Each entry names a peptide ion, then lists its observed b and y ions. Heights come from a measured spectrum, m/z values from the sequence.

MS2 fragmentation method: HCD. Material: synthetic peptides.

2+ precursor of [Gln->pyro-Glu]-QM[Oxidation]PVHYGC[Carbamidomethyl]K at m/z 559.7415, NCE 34
BEGIN PEAKS
1) 147.113|30 y1
2) 259.075|45 b2
3) 307.143|18 y2
4) 332.647|34 y5^2+
5) 356.127|7 b3
6) 364.165|48 y3
7) 382.181|3 y6^2+
8) 430.708|71 y7^2+
9) 455.196|6 b4
10) 527.228|82 y4
11) 592.255|17 b5
12) 664.287|100 y5
13) 755.318|7 b6
14) 763.356|17 y6
15) 812.340|6 b7
16) 860.408|72 y7
17) 972.370|3 b8
END PEAKS

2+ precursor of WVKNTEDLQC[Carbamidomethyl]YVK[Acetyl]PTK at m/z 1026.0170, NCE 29
BEGIN PEAKS
1) 147.113|8 y1
2) 248.160|6 y2
3) 286.155|21 b2
4) 345.213|100 y3
5) 515.319|44 y4
6) 528.293|16 b4
7) 614.387|6 y5
8) 777.451|6 y6
9) 883.443|49 y14^2+
10) 937.481|9 y7
11) 1065.540|8 y8
12) 1293.651|9 y10
13) 1422.693|23 y11
14) 1523.741|7 y12
15) 1637.784|19 y13
16) 1706.821|6 b13
END PEAKS

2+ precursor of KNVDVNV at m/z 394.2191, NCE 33
BEGIN PEAKS
1) 118.086|25 y1
2) 229.124|5 b4^2+
3) 232.129|9 y2
4) 243.145|9 b2
5) 342.214|20 b3
6) 457.241|100 b4
7) 556.309|30 b5
8) 670.352|7 b6
END PEAKS

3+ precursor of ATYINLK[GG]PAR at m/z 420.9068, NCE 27
BEGIN PEAKS
1) 172.108|6 y3^2+
2) 173.092|14 b2
3) 175.119|10 y1
4) 246.156|3 y2
5) 293.177|5 y4^2+
6) 336.155|3 b3
7) 343.209|100 y3
8) 349.719|7 y5^2+
9) 406.741|8 y6^2+
10) 449.239|2 b4
11) 463.283|8 y7^2+
12) 544.814|6 y8^2+
13) 563.282|3 b5
14) 585.347|23 y4
15) 595.338|2 y9^2+
16) 676.366|4 b6
17) 698.431|13 y5
18) 812.474|39 y6
19) 925.558|8 y7
END PEAKS

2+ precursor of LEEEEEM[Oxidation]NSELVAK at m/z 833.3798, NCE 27
BEGIN PEAKS
1) 147.113|24 y1
2) 218.150|100 y2
3) 243.134|86 b2
4) 317.218|43 y3
5) 372.177|39 b3
6) 430.302|26 y4
7) 454.231|1 y8^2+
8) 501.219|24 b4
9) 518.753|4 y9^2+
10) 559.345|12 y5
11) 583.274|5 y10^2+
12) 630.262|17 b5
13) 646.377|21 y6
14) 647.795|4 y11^2+
15) 712.316|28 y12^2+
16) 759.304|12 b6
17) 760.420|36 y7
18) 776.838|6 y13^2+
19) 906.340|6 b7
20) 907.455|43 y8
21) 1020.383|4 b8
22) 1036.498|57 y9
23) 1107.415|6 b9
24) 1165.541|54 y10
25) 1236.457|8 b10
26) 1294.583|35 y11
27) 1349.541|11 b11
28) 1423.626|36 y12
29) 1448.610|8 b12
30) 1519.647|2 b13
31) 1552.668|3 y13
END PEAKS

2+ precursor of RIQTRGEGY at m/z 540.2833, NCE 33
BEGIN PEAKS
1) 239.103|50 y2
2) 421.236|100 b7^2+
3) 810.374|50 y7
4) 923.458|50 y8
END PEAKS